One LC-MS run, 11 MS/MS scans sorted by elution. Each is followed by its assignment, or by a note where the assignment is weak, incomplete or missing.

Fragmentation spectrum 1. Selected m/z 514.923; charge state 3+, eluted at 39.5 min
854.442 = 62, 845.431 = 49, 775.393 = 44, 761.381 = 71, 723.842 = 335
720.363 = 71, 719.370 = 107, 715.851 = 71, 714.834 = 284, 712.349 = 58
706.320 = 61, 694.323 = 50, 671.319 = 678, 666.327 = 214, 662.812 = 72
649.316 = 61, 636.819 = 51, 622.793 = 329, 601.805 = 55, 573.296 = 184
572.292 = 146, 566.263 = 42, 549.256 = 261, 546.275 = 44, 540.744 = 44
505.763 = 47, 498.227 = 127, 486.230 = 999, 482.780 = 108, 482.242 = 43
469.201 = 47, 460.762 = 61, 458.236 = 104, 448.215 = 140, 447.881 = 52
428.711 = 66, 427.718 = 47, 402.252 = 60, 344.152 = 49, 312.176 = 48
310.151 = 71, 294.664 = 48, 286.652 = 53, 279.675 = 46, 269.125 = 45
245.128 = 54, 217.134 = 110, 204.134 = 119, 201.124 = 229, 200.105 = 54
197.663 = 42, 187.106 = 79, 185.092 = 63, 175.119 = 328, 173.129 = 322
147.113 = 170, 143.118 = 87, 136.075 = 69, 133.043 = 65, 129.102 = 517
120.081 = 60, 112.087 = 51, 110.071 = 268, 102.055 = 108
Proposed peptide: ISPFNEHEGEARR with an M+1 precursor (confidence 0.99)
Residues the ladder does not order: N5-E6, H7-E8, G9-R12
Fragment ions:
* 102.055 = immonium E
* 110.071 = immonium H
* 112.087 = immonium R-NH3
* 120.081 = immonium F
* 173.129 = a2
* 175.119 = y1
* 201.124 = b2
* 294.664 = y5²⁺
* 427.718 = y7²⁺
* 447.881 = y11³⁺
* 448.215 = y11³⁺ iso1
* 469.201 = b8-NH3²⁺
* 540.744 = y9-NH3²⁺
* 549.256 = y9²⁺
* 622.793 = y10²⁺
* 671.319 = y11²⁺
* 706.320 = y12-NH3²⁺
* 714.834 = y12²⁺

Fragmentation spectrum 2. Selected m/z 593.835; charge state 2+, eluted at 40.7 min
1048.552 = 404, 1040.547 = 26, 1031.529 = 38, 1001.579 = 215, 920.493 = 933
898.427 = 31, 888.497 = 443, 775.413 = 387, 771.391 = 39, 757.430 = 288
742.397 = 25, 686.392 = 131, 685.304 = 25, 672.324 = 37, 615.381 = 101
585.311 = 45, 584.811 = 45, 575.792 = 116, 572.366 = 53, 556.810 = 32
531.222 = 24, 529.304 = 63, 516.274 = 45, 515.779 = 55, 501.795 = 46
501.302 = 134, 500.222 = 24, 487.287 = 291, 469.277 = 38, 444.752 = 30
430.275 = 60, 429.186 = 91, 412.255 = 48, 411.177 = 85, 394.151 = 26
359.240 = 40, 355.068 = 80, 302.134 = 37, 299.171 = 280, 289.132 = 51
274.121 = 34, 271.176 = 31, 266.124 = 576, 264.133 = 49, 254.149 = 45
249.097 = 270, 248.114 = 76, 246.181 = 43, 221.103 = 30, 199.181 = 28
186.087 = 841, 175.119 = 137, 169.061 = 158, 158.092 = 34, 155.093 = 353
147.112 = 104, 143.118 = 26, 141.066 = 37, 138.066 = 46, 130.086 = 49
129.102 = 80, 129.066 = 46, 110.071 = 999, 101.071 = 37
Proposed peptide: GQILC[+57.0215]KPGSVK (confidence 0.99)
Residues the ladder does not order: G1-Q2, P7-S9
Fragment ions:
* 101.071 = immonium Q
* 129.102 = y1-H2O
* 130.086 = y1-NH3
* 147.112 = y1
* 158.092 = a2
* 169.061 = b2-NH3
* 186.087 = b2
* 246.181 = y2
* 271.176 = a3
* 299.171 = b3
* 412.255 = b4
* 444.752 = y8²⁺
* 469.277 = y5-H2O
* 487.287 = y5
* 556.810 = y10-NH3²⁺
* 615.381 = y6
* 775.413 = y7
* 888.497 = y8
* 1001.579 = y9
* 1040.547 = b10

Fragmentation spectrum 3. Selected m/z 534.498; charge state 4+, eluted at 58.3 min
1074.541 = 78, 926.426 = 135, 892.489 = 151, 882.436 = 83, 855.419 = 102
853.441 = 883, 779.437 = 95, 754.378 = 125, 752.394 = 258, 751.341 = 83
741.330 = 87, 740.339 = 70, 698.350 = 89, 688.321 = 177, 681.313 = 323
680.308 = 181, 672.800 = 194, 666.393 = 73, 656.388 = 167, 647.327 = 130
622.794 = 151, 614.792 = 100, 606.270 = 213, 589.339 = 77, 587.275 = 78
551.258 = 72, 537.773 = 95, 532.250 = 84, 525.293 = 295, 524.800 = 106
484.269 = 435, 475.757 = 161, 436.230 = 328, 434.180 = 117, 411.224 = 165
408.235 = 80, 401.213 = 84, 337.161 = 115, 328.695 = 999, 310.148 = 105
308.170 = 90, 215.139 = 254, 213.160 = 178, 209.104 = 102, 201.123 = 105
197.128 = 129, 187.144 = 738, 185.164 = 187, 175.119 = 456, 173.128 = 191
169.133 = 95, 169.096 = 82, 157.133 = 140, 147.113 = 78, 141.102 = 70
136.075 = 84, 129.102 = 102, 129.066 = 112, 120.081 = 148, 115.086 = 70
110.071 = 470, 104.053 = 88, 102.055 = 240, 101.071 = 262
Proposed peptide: GAAHVPNEDAERNPATAHMF (confidence 0.99)
Specificity: one end was not made by the enzyme | Residues the ladder does not order: G1-A2, A3-H4, P6-N7, E11-N13, P14-A15, T16-A17, H18-F20
Fragment ions:
* 101.071 = a2
* 102.055 = immonium E
* 104.053 = immonium M
* 110.071 = immonium H
* 120.081 = immonium F
* 129.066 = b2
* 308.170 = internal AHV
* 310.148 = internal TAH
* 337.161 = b4
* 408.235 = a5
* 434.180 = y3
* 436.230 = b5
* 587.275 = y10²⁺
* 606.270 = y5
* 622.794 = y11²⁺
* 647.327 = b7
* 672.800 = b13-NH3²⁺
* 680.308 = y12²⁺
* 681.313 = b13²⁺

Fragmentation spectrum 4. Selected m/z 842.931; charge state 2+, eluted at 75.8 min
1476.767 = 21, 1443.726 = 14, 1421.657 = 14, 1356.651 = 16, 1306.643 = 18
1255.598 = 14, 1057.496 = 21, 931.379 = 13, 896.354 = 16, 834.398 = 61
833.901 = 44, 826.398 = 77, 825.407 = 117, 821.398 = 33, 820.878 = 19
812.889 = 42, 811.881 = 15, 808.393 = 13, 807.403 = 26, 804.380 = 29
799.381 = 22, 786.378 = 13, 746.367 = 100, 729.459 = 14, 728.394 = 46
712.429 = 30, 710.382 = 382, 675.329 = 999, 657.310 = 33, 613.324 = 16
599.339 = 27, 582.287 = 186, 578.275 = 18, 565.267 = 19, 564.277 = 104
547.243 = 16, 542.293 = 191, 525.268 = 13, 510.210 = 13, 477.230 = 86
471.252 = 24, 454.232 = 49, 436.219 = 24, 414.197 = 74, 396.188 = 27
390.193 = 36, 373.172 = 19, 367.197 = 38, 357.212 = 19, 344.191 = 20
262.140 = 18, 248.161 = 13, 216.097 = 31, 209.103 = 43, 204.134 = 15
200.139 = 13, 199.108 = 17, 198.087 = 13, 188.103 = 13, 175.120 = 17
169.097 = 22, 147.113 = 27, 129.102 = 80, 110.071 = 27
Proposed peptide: KLDEILNGEAQGFTK + a sodium ion in place of a proton (+21.982 Da) (site open) (confidence 0.40)
Fragment ions:
* 129.102 = y1-H2O
* 147.113 = y1
* 248.161 = y2
* 357.212 = b3
* 599.339 = b5
* 712.429 = b6

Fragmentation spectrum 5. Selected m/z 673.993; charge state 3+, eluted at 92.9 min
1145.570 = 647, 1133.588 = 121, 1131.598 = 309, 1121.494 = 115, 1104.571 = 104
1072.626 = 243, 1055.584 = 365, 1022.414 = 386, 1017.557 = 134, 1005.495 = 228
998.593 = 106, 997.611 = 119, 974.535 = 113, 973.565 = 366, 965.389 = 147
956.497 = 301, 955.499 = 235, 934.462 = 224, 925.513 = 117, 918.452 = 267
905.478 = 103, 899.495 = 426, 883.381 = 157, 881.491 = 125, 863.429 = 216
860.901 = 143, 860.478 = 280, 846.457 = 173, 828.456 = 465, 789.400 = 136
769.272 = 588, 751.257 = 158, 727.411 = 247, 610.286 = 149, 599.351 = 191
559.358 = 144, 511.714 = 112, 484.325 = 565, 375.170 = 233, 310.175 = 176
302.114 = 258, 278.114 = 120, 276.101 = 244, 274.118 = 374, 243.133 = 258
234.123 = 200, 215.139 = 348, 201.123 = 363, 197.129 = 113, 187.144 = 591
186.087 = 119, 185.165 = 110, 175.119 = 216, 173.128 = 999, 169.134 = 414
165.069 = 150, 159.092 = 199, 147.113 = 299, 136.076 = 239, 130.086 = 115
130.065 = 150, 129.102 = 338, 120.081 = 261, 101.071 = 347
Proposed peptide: C[+39.9949]HLNTC[+57.0215]PVGVATQDPVLR (confidence 0.70)
Fragment ions:
* 101.071 = immonium Q
* 175.119 = y1
* 484.325 = y4
* 511.714 = b9²⁺
* 599.351 = y5
* 727.411 = y6
* 751.257 = b6-H2O
* 769.272 = b6
* 828.456 = y7
* 881.491 = y8-H2O
* 899.495 = y8
* 965.389 = b8
* 1022.414 = b9
* 1055.584 = y10
* 1121.494 = b10

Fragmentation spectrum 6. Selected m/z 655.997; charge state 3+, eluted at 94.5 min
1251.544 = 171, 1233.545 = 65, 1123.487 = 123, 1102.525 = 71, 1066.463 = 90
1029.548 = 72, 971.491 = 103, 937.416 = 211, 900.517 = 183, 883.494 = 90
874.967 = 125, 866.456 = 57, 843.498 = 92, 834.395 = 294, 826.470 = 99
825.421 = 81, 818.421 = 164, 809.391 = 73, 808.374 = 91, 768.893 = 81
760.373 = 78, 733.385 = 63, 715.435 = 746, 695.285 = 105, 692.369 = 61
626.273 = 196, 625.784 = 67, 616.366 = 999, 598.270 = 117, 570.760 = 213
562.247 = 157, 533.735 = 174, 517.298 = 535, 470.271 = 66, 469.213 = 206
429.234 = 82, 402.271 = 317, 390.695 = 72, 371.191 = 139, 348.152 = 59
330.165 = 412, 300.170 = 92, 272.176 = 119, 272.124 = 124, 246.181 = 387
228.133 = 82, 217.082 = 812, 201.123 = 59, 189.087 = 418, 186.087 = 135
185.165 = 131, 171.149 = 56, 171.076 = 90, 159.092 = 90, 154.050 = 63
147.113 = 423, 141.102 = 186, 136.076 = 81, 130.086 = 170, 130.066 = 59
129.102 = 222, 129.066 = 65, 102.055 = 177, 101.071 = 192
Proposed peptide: unidentified

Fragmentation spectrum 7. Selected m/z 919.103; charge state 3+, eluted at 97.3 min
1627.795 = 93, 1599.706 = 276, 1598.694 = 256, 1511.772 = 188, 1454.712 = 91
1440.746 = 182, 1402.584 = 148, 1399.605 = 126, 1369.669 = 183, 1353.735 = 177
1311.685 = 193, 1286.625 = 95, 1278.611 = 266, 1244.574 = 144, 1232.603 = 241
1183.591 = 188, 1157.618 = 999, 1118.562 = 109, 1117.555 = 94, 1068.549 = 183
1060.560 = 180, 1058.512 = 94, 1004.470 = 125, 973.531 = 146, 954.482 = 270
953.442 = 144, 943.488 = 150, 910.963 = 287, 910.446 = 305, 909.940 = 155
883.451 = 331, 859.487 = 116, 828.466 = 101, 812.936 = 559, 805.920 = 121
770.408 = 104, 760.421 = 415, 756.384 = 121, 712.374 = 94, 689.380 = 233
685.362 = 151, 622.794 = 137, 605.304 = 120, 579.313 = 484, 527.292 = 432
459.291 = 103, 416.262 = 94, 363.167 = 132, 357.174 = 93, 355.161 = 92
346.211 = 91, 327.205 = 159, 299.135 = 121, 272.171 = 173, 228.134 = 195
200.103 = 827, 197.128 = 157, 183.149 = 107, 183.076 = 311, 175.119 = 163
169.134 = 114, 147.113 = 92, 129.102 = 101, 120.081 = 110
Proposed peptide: AQYTMTFDH[+57.0215]YSPVPSNVATEIQAK (confidence 0.65); AQYTMTFD[+57.0215]HYSPVPSNVATEIQAK (confidence 0.05)
Fragment ions for the first candidate:
* 120.081 = immonium F
* 129.102 = y1-H2O
* 147.113 = y1
* 169.134 = internal PV-CO
* 183.076 = b2-NH3
* 197.128 = internal PV
* 200.103 = b2
* 299.135 = internal PSN
* 346.211 = y3
* 363.167 = b3
* 459.291 = y4
* 579.313 = y11²⁺
* 689.380 = y6
* 712.374 = y14-NH3²⁺
* 760.421 = y7
* 859.487 = y8
* 973.531 = y9
* 1060.560 = y10
* 1157.618 = y11
* 1278.611 = y22²⁺
* 1353.735 = y13
* 1402.584 = b11
* 1598.694 = b13
* 1599.706 = b13 iso1

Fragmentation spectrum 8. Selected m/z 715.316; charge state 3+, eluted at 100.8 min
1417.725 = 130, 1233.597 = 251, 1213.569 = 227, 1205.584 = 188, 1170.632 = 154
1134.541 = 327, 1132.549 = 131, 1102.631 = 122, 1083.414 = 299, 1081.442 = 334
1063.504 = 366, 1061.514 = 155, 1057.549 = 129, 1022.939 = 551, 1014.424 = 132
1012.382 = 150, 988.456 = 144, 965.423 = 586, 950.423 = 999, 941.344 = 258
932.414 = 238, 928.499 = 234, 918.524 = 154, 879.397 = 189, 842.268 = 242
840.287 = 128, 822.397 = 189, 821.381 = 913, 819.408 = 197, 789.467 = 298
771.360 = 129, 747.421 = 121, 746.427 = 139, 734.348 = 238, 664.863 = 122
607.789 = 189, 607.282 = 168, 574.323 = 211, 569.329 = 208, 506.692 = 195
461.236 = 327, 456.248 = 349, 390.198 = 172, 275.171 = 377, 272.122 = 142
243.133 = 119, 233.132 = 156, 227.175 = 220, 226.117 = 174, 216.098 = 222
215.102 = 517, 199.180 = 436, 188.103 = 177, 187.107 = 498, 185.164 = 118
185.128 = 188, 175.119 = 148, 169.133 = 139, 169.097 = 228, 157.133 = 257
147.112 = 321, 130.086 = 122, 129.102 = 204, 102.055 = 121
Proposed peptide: VDGDSESQVAAIESC[+57.0215]IADGAK, carrying a sodium ion in place of a proton (+21.982 Da) at an undetermined site (confidence 0.90)
Fragment ions:
* 102.055 = immonium E
* 129.102 = y1-H2O
* 130.086 = y1-NH3
* 147.112 = y1
* 157.133 = internal AI-CO
* 185.128 = internal AI
* 187.107 = a2
* 188.103 = internal SQ-CO
* 215.102 = b2
* 216.098 = internal SQ
* 243.133 = internal IE
* 272.122 = b3
* 275.171 = y3
* 390.198 = y4
* 461.236 = y5
* 574.323 = y6
* 734.348 = y7
* 821.381 = y8
* 840.287 = b8
* 879.397 = y17²⁺
* 932.414 = y9-H2O
* 950.423 = y9
* 965.423 = y19²⁺
* 1014.424 = y20-NH3²⁺
* 1022.939 = y20²⁺
* 1063.504 = y10
* 1081.442 = b11
* 1134.541 = y11
* 1205.584 = y12

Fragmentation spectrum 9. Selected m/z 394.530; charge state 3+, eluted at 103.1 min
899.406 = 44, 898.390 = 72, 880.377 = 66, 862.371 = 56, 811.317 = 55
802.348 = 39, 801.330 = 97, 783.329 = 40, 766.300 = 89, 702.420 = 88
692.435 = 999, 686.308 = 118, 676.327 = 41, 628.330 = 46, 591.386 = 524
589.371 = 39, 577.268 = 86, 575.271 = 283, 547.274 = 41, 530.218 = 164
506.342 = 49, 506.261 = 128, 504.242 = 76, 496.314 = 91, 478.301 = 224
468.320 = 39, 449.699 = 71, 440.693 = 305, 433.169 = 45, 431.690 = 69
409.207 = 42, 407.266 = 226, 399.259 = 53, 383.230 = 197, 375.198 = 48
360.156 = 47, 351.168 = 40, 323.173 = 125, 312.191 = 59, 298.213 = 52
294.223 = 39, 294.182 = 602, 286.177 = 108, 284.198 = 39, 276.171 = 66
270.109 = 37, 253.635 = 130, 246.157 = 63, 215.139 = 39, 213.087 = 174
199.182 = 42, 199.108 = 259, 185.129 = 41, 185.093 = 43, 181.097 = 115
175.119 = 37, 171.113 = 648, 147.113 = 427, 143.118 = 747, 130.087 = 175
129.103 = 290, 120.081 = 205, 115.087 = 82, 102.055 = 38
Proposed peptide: GLIPDGVPDFK with an aluminium ion in place of three protons (+23.958 Da) (unlocalised) (confidence 0.90)
Fragment ions:
* 120.081 = immonium F
* 129.103 = y1-H2O
* 130.087 = y1-NH3
* 143.118 = a2
* 147.113 = y1
* 171.113 = b2
* 185.093 = internal PD-CO
* 213.087 = internal PD
* 253.635 = y4²⁺
* 276.171 = y2-H2O
* 284.198 = b3
* 294.182 = y2
* 360.156 = internal PDF
* 409.207 = y3
* 440.693 = y8-H2O²⁺
* 449.699 = y8²⁺
* 506.261 = y4
* 676.327 = b7
* 783.329 = y7-H2O
* 801.330 = y7
* 880.377 = y8-H2O
* 898.390 = y8

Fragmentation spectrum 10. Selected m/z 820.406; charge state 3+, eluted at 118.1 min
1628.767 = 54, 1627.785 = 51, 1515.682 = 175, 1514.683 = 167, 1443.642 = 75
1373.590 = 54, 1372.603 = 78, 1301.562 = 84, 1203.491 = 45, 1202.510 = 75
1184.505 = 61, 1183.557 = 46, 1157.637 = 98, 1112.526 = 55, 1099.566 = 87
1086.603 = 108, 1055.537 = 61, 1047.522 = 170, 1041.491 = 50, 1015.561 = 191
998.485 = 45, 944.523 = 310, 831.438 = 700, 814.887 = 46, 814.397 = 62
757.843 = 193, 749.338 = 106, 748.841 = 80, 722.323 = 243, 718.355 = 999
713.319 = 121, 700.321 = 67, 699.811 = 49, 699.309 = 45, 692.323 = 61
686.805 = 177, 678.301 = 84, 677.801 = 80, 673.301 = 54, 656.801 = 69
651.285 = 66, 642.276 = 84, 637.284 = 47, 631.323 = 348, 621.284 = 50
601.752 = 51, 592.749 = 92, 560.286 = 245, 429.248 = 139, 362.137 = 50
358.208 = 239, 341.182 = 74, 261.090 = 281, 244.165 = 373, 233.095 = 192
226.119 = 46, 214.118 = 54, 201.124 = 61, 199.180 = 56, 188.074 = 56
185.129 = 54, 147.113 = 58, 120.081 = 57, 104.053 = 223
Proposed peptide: METSDLADHTTVAAALLSAMANPK with an M+1 precursor (confidence 0.99)
Residues the ladder does not order: M1-E2, S4-T11
Fragment ions:
* 104.053 = immonium M
* 147.113 = y1
* 185.129 = internal LA
* 201.124 = internal TV
* 214.118 = internal AAA
* 233.095 = a2
* 244.165 = y2
* 261.090 = b2
* 341.182 = y3-NH3
* 358.208 = y3
* 362.137 = b3
* 429.248 = y4
* 560.286 = y5
* 592.749 = b11-H2O²⁺
* 601.752 = b11²⁺
* 631.323 = y6
* 642.276 = b12-H2O²⁺
* 651.285 = b12²⁺
* 677.801 = b13-H2O²⁺
* 678.301 = b13-H2O²⁺ iso1
* 686.805 = b13²⁺
* 713.319 = b14-H2O²⁺
* 718.355 = y7
* 722.323 = b14²⁺
* 748.841 = b15-H2O²⁺
* 749.338 = b15-H2O²⁺ iso1
* 757.843 = b15²⁺
* 831.438 = y8
* 944.523 = y9
* 1015.561 = y10
* 1086.603 = y11
* 1099.566 = y22²⁺
* 1157.637 = y12
* 1202.510 = b11
* 1301.562 = b12
* 1372.603 = b13
* 1443.642 = b14
* 1514.683 = b15
* 1515.682 = b15 iso1

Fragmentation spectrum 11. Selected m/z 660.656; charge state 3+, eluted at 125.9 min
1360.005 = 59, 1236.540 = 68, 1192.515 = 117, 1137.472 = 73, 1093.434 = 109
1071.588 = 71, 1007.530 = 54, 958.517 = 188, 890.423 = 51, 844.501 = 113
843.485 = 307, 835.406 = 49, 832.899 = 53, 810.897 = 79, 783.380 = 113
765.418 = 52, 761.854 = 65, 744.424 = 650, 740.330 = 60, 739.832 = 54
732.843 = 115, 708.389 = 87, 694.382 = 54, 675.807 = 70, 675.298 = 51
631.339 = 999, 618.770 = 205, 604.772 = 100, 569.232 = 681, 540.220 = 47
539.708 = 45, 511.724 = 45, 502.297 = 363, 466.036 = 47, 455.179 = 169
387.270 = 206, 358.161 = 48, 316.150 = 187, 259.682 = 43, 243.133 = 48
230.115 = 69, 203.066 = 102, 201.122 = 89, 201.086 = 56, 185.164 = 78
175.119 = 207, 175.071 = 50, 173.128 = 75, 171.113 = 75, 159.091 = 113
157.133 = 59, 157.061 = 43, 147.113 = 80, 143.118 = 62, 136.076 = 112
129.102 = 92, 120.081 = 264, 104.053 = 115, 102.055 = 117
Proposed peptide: SDLVTPEELDVIEDIVR + a calcium ion in place of two protons (+37.947 Da) (site open) (confidence 0.90)
Fragment ions:
* 102.055 = immonium E
* 173.128 = internal VT-CO
* 175.071 = a2
* 175.119 = y1
* 201.122 = internal VT
* 203.066 = b2
* 243.133 = internal EL
* 316.150 = b3
* 358.161 = internal ELD
* 387.270 = y3
* 502.297 = y4
* 631.339 = y5
* 675.807 = y11-NH3²⁺
* 732.843 = y12²⁺
* 744.424 = y6
* 783.380 = y13²⁺
* 832.899 = y14²⁺
* 843.485 = y7
* 958.517 = y8
* 1071.588 = y9
* 1137.472 = b10
* 1236.540 = b11

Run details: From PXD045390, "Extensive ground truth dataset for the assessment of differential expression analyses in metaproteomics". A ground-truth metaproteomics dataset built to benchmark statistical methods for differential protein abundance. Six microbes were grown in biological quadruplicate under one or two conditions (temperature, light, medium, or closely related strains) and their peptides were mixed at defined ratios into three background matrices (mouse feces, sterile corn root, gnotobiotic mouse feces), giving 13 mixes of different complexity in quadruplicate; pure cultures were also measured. The protein sample was treated with trypsin for digestion. These are HCD spectra acquired on Orbitrap Exploris 480.